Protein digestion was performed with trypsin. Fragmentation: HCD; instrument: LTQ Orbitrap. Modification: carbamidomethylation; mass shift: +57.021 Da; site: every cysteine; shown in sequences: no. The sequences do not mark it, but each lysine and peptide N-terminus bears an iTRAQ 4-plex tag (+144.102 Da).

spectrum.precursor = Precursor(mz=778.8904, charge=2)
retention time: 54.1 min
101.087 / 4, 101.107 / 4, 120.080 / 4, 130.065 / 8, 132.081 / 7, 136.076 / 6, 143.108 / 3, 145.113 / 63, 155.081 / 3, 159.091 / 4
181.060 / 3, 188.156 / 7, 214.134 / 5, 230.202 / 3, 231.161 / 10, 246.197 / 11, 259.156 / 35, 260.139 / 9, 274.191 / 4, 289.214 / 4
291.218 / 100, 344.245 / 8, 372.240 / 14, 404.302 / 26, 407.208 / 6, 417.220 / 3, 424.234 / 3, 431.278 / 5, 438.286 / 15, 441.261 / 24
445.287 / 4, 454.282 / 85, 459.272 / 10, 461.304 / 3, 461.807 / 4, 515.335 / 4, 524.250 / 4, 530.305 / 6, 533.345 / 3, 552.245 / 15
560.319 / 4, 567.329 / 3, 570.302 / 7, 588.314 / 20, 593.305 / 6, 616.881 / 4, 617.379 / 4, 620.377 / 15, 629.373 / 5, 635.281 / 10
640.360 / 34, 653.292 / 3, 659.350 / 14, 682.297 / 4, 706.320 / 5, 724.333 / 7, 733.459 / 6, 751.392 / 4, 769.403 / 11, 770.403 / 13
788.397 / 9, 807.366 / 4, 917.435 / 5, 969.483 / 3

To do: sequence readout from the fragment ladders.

Precursor m/z 778.8904 at 2+ works out to 1555.766 Da neutral mass.

From the C-terminus, the y series, with water plus one proton (19.018) as its origin:
y1 291.218: +272.200 = K(+144.10)
y2 454.282: +163.064 = Y
y3 640.360: +186.078 = W
y4 769.403: +129.043 = E
y6 969.483: +200.080 = possibly A + E (order not shown)
Subtracting the last y ion from MH+: 587.29 = a gap, left open

Reading the b ions from the N-terminus, with a proton (1.007) as the start:
b1 259.156: +258.149 = N with the terminal +144.10
b2 372.240: +113.084 = L/I
b3 459.272: +87.032 = S
b4 588.314: +129.042 = E
b5 659.350: +71.036 = A
b6 788.397: +129.047 = E
b7 917.435: +129.038 = E
MH+ minus water minus the last b ion: 621.33 = a gap, left open

NISEAEEWYK, calculated mass 1555.776 Da, is the peptide that was matched. The ladders do not distinguish L from I.

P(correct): 99%
Marked peaks: 136.076 = immonium Y, 159.091 = immonium W, 231.161 = a1, 259.156 = b1, 274.191 = y1-NH3, 291.218 = y1, 344.245 = a2, 372.240 = b2, 431.278 = a3, 441.261 = b3-H2O, 454.282 = y2, 459.272 = b3, 560.319 = a4, 570.302 = b4-H2O, 588.314 = b4, 640.360 = y3, 659.350 = b5, 751.392 = y4-H2O, 769.403 = y4, 788.397 = b6, 917.435 = b7, 969.483 = y6